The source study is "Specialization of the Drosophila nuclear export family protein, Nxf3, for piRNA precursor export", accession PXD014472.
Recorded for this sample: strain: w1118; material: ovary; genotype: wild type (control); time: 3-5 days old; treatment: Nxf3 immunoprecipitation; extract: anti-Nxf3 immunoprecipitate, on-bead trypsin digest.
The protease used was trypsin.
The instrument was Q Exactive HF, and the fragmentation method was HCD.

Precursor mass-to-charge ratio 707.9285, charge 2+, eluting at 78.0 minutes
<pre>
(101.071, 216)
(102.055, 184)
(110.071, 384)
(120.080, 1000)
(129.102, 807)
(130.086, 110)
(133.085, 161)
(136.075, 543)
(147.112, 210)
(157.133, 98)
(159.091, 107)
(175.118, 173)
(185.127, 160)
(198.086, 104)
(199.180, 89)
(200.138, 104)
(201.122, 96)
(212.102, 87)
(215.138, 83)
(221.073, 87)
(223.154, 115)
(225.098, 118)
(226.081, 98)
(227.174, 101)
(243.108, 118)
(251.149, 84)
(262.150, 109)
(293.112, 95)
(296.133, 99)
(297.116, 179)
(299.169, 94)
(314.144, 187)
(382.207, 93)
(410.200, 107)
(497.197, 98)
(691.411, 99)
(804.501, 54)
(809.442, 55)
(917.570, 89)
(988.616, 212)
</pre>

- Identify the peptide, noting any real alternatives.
  QNAIALLNALFVK
Chance of being right: 0.99

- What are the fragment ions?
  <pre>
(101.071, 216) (a1)
(102.055, 184) (n/a)
(110.071, 384) (n/a)
(120.080, 1000) (imm(F))
(129.102, 807) (y1-H2O)
(130.086, 110) (y1-NH3)
(133.085, 161) (n/a)
(136.075, 543) (n/a)
(147.112, 210) (y1)
(157.133, 98) (int(AI-CO))
(159.091, 107) (n/a)
(175.118, 173) (n/a)
(185.127, 160) (int(AI))
(198.086, 104) (n/a)
(199.180, 89) (int(LL-CO))
(200.138, 104) (n/a)
(201.122, 96) (n/a)
(212.102, 87) (n/a)
(215.138, 83) (n/a)
(221.073, 87) (n/a)
(223.154, 115) (n/a)
(225.098, 118) (b2-H2O)
(226.081, 98) (b2-NH3)
(227.174, 101) (int(LL))
(243.108, 118) (b2)
(251.149, 84) (n/a)
(262.150, 109) (n/a)
(293.112, 95) (n/a)
(296.133, 99) (b3-H2O)
(297.116, 179) (b3-NH3)
(299.169, 94) (int(NAI))
(314.144, 187) (b3)
(382.207, 93) (n/a)
(410.200, 107) (b4-NH3)
(497.197, 98) (n/a)
(691.411, 99) (y6)
(804.501, 54) (y7)
(809.442, 55) (n/a)
(917.570, 89) (y8)
(988.616, 212) (y9)
</pre>

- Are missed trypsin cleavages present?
  No missed sites.

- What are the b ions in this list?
  b2 and b3.

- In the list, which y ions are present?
  y1, y6, y7, y8 and y9.